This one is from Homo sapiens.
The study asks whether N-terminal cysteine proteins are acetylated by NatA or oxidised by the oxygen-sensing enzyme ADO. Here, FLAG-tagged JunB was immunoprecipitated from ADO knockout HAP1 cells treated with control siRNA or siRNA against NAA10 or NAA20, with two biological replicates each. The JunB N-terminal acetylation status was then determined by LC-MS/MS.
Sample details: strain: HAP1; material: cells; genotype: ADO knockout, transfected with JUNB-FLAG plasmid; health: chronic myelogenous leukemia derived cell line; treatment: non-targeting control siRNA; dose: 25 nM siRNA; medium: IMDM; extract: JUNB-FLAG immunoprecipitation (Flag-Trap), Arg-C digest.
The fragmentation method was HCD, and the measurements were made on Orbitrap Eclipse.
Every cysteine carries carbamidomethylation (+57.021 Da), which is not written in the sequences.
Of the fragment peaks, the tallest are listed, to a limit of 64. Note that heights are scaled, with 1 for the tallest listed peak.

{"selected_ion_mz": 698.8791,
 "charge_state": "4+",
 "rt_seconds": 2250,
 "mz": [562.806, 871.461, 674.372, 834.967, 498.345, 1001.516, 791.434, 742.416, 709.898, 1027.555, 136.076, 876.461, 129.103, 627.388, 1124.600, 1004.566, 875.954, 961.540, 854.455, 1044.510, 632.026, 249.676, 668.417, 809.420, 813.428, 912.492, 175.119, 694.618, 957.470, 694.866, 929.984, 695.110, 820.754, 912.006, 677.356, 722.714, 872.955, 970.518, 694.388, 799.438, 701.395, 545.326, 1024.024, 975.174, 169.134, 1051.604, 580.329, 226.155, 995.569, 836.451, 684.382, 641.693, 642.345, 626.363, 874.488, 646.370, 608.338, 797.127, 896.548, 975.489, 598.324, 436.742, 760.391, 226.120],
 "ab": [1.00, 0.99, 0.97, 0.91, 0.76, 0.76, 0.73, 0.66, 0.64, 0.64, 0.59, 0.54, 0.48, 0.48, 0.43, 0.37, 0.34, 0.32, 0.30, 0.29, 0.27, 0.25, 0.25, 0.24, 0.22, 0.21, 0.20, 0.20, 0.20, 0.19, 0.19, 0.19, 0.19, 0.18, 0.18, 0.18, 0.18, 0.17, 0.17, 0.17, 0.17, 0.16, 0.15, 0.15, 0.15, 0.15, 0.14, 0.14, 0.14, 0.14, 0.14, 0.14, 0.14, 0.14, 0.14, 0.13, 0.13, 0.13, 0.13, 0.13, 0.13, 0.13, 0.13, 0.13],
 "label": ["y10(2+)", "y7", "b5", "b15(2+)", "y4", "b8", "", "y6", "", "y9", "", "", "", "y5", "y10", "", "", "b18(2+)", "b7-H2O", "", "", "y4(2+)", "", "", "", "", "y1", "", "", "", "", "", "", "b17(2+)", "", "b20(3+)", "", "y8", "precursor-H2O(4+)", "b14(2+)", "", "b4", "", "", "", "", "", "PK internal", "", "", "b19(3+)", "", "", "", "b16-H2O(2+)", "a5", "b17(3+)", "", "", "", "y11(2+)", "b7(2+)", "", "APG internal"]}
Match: RIFQEPTEPKTKAAAPGVEDEPLLR
Assignment confidence: confident, 99%
Lower-ranked matches: n/a
Elemental formula: C124H202N34O39
Monoisotopic mass: 2791.4868 Da
Error: +0.2 ppm
Bonds covered: 13 of 24
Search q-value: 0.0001
Protein match: Ribonucleoside-diphosphate reductase subunit M2 (RRM2, P31350)
Organism: Homo sapiens
Neutral mass: 2791.487 Da